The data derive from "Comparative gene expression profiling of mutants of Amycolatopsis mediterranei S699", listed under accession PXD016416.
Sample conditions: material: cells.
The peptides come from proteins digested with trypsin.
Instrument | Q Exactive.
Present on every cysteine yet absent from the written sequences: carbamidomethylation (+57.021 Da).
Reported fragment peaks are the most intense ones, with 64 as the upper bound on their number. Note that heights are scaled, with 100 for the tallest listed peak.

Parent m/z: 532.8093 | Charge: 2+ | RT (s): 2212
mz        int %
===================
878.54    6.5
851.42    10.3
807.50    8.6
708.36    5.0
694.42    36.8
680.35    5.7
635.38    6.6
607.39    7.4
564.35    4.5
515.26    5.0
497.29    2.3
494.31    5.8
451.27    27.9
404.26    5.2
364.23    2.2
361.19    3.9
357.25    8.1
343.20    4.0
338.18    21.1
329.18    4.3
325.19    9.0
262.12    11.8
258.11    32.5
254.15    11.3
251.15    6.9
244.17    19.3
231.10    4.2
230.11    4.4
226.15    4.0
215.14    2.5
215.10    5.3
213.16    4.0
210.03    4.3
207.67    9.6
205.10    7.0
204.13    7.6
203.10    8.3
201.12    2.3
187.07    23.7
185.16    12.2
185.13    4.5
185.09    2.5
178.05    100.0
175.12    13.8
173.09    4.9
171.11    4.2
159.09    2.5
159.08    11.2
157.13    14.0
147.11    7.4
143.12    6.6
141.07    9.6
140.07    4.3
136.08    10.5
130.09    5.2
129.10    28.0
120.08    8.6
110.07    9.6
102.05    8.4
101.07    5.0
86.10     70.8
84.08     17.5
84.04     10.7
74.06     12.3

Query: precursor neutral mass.
Take the m/z, subtract 1.00728, multiply what remains by 2, and you get 1063.604 Da.

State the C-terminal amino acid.
Residue: lysine (K).

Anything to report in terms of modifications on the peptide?
No, nothing to report.

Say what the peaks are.
| m/z | ion |
|---|---|
| 84.08 | immonium K-NH3 |
| 86.10 | immonium L/I |
| 110.07 | immonium H |
| 129.10 | y(1)-H2O |
| 130.09 | y(1)-NH3 |
| 147.11 | y(1) |
| 159.08 | a(2) |
| 187.07 | b(2) |
| 226.15 | y(2)-H2O |
| 230.11 | a(3) |
| 244.17 | y(2) |
| 258.11 | b(3) |
| 338.18 | internal-SIH |
| 357.25 | y(3) |
| 364.23 | internal-IHL |
| 404.26 | y(7)++ |
| 451.27 | internal-ISIH |
| 494.31 | y(4) |
| 497.29 | y(9)++ |
| 607.39 | y(5) |
| 694.42 | y(6) |
| 708.36 | b(7) |
| 807.50 | y(7) |
| 878.54 | y(8) |

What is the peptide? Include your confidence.
ADAISIHLPK
How sure: confident, 99%

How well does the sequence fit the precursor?
Using the theoretical m/z of 532.8086, one obtains an error of +1.4 ppm.

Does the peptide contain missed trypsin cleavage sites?
The peptide contains none.